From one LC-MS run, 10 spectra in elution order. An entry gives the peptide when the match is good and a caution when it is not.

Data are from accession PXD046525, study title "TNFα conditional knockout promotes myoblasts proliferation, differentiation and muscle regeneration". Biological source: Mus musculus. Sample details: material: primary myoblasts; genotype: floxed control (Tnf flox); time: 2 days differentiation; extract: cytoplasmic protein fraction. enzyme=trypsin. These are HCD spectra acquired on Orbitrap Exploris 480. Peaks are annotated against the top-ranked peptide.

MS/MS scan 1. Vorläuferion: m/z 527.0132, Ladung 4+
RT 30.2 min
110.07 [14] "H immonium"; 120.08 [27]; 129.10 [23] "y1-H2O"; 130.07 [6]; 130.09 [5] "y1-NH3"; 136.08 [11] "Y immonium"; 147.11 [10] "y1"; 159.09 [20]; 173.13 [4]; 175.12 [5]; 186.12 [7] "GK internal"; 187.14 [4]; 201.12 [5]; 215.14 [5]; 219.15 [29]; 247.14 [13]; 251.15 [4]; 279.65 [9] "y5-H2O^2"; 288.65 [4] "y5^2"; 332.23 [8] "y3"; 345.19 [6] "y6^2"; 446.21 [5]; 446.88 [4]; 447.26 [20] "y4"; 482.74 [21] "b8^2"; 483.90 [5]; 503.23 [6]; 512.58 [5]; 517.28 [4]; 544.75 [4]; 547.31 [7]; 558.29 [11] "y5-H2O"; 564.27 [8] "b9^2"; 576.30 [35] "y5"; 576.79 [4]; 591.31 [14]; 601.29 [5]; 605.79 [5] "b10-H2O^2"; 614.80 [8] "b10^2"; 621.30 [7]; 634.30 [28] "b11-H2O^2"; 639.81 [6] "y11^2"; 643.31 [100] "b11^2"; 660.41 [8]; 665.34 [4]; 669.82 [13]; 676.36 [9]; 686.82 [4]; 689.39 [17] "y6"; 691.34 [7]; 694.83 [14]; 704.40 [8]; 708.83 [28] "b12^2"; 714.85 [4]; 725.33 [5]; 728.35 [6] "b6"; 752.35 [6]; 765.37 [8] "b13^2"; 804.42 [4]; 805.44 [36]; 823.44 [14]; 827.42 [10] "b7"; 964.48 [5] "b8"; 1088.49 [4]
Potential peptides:
1. [Delta:H(2)C(2)]-RGQTC[Carbamidomethyl]VVHYTGMLEDGKK	low

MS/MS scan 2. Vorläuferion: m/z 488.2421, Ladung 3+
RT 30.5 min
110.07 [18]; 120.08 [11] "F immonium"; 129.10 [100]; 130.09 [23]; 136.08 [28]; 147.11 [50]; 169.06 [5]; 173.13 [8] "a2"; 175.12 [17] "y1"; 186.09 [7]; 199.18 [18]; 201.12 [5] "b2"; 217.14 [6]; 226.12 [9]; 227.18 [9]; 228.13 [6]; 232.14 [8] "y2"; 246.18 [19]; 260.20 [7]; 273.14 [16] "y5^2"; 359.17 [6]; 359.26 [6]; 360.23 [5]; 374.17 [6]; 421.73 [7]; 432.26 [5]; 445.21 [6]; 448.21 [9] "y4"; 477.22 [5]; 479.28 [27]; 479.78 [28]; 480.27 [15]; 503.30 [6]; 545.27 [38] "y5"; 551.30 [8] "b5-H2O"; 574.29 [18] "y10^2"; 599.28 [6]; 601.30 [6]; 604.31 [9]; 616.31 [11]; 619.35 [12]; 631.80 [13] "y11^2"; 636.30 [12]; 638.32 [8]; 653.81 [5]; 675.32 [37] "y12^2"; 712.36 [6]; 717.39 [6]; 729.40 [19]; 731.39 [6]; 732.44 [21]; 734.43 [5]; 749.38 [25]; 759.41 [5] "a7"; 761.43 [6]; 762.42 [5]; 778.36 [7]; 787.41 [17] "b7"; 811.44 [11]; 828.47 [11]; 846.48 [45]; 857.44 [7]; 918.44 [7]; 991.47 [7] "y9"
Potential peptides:
1. LSN[Deamidated]RPAFMPSEGR	very high
Elemental formula: C62H99N19O20S | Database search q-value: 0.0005

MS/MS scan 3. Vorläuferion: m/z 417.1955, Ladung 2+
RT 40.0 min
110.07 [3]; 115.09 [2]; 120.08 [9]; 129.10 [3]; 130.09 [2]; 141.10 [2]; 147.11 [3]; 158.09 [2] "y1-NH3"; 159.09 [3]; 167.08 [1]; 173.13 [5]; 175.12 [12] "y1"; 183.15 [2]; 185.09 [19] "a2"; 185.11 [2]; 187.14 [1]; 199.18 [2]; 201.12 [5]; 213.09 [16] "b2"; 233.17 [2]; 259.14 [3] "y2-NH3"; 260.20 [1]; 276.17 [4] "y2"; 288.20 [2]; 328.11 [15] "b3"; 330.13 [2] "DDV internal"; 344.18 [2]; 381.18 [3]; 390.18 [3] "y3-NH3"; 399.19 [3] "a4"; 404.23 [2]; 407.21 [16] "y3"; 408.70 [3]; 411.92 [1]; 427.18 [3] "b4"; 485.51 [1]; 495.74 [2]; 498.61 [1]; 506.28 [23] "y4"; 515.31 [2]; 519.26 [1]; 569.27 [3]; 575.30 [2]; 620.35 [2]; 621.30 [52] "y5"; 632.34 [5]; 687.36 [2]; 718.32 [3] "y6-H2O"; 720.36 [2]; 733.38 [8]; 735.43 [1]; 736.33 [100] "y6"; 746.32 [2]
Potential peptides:
1. PDDVMTR	very high
Elemental formula: C33H56N10O13S | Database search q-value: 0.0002

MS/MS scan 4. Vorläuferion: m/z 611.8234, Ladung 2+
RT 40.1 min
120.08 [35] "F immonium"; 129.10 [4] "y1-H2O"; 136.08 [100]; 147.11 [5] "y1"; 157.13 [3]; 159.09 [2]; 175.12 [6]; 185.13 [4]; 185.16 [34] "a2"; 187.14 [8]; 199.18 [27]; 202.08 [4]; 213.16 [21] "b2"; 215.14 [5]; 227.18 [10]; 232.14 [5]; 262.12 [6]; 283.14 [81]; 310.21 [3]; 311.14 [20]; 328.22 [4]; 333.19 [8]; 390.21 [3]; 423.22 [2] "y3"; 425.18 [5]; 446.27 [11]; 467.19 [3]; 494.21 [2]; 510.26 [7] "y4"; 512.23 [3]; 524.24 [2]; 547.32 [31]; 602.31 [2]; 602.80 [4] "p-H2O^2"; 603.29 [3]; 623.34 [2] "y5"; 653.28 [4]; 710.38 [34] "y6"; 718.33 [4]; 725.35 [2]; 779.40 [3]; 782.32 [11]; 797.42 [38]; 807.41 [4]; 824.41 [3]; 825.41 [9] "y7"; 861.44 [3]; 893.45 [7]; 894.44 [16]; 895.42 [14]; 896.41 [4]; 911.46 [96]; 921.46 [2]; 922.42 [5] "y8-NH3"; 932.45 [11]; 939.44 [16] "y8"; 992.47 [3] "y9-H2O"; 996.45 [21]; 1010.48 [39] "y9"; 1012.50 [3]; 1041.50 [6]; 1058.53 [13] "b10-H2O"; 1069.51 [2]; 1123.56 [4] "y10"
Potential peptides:
1. VLANN[Deamidated]SLSFEK	low
2. VLAN[Deamidated]NSLSFEK	low
Localization is not certain.

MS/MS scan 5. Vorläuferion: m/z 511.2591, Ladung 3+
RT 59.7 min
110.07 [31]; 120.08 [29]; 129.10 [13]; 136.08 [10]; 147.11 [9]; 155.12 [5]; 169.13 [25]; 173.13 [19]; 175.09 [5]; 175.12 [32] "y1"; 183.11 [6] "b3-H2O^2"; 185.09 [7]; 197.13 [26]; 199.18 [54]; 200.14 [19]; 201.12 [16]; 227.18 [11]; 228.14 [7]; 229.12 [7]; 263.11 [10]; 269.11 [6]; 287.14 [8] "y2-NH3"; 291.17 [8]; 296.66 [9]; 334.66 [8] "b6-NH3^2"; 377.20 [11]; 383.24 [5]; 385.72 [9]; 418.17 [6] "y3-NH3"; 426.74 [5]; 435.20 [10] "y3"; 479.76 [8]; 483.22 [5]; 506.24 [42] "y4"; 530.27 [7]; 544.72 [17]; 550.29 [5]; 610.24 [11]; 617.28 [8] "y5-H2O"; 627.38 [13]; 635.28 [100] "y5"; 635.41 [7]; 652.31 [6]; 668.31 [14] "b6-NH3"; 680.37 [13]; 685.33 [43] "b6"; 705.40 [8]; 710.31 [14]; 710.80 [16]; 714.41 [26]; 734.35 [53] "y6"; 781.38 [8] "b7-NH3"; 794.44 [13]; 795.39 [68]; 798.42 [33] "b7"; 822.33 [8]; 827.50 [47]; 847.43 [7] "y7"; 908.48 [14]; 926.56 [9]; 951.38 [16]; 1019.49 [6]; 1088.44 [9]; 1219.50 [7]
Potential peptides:
1. [Delta:H(2)C(2)]-VKEGMNIVEAMER	moderate

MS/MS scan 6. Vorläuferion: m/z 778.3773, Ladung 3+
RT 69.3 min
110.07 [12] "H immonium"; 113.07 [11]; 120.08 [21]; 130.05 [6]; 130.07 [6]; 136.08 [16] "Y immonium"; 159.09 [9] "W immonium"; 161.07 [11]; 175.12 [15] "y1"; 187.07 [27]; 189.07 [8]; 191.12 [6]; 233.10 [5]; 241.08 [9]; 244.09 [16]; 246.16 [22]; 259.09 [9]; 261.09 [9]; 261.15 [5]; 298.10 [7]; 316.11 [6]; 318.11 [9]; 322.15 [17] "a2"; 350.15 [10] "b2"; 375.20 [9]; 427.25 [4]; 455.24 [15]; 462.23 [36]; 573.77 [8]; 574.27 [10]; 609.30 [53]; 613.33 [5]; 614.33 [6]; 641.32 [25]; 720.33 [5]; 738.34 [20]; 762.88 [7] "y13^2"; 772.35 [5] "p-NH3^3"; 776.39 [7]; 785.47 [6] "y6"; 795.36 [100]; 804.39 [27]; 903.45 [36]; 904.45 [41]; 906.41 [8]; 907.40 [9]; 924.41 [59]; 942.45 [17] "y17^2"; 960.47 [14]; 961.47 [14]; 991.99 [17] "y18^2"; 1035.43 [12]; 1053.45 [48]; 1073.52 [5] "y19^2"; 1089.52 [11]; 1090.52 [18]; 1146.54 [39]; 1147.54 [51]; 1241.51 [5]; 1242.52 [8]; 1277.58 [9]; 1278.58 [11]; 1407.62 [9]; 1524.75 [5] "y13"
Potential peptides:
1. WYVGSQSPSSHDSEPWTILR at M+1	moderate

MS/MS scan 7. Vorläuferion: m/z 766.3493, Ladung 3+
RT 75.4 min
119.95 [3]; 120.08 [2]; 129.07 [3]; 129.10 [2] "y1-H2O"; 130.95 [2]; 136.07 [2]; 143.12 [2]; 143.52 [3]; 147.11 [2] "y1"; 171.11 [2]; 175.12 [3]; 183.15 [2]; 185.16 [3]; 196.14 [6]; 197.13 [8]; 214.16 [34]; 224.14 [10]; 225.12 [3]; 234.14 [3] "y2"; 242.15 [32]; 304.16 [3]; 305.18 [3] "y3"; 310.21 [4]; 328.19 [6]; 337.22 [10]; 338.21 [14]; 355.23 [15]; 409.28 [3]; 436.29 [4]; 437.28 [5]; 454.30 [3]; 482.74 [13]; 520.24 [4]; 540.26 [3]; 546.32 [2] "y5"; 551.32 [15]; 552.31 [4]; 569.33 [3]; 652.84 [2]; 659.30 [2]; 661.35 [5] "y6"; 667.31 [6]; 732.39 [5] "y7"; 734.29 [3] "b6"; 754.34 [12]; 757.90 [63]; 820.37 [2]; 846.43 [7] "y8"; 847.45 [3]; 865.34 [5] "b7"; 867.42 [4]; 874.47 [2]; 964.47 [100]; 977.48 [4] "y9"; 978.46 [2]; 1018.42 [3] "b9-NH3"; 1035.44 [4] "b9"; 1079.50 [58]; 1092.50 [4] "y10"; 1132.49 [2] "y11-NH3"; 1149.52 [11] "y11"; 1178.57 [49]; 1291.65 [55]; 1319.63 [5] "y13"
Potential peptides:
1. ISQMC[Carbamidomethyl]NMLGLGDMNADQLASK	moderate
2. IQSMC[Carbamidomethyl]NMLGLGDMNADQLASK	very low
The order of two neighbouring residues is in doubt.

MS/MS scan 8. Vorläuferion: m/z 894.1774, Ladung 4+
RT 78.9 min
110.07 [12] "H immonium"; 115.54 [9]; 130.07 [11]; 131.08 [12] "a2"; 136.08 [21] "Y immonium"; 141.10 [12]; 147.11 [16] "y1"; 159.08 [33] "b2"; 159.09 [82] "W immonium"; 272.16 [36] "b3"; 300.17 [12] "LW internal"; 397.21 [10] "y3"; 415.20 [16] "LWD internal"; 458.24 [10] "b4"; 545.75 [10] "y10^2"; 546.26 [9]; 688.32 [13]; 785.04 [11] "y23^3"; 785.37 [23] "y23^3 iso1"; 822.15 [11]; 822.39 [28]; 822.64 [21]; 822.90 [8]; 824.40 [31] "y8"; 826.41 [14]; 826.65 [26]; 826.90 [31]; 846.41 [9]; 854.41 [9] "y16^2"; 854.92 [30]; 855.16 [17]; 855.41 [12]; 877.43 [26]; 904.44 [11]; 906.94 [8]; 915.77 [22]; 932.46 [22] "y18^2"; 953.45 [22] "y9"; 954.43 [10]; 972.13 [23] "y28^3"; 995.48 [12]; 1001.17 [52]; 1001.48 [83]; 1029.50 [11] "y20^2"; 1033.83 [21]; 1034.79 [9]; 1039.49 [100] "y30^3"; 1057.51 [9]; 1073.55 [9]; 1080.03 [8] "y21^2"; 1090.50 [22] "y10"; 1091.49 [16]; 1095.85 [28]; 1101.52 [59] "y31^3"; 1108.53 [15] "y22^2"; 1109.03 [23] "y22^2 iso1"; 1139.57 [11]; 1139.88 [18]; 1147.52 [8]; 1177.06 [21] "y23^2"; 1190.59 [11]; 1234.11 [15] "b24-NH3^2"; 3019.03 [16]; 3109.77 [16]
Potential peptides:
1. SALWDSGLDYLHGTGHGVGSFLNVHEGPCGISYK	high
Elemental formula: C160H233N43O49S | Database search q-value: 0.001

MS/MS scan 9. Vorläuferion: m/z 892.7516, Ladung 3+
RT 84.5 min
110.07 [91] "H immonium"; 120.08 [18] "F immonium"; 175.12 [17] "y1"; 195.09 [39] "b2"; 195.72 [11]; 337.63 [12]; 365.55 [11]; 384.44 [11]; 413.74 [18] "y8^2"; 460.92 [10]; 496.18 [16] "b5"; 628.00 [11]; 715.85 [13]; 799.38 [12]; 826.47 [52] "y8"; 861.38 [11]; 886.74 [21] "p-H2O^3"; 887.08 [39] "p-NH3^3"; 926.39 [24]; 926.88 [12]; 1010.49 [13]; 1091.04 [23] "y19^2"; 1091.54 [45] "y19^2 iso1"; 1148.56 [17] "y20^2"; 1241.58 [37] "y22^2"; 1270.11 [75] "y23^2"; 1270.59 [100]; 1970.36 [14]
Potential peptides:
1. HGGEDYVFSLLTGYC[Carbamidomethyl]EPPTGVSLR plus a sodium ion in place of a proton (+21.982 Da), site not determined	low

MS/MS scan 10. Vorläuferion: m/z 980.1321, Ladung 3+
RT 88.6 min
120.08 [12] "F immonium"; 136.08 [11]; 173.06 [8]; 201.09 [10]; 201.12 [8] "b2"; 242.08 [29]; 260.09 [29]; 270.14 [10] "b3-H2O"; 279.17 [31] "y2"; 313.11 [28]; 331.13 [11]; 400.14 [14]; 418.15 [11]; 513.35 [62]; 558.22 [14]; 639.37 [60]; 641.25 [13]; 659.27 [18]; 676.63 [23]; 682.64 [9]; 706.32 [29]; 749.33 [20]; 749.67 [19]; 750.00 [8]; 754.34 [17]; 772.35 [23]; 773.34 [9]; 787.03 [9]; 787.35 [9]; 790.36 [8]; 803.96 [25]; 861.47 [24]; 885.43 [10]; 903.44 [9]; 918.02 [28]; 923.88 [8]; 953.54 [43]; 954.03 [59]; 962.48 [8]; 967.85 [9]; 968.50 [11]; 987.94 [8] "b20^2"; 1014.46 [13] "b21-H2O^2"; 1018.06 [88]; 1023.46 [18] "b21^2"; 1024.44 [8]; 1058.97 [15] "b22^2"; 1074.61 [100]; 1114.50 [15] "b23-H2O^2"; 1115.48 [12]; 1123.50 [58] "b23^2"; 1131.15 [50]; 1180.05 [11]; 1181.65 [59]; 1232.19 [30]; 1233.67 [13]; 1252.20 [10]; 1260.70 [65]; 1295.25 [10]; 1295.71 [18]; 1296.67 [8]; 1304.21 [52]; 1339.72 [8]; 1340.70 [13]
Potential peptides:
1. ISSIQATTAAGSGHPTSC[Carbamidomethyl]C[Carbamidomethyl]SAAEIMAVLF	high
Elemental formula: C123H200N34O43S3 | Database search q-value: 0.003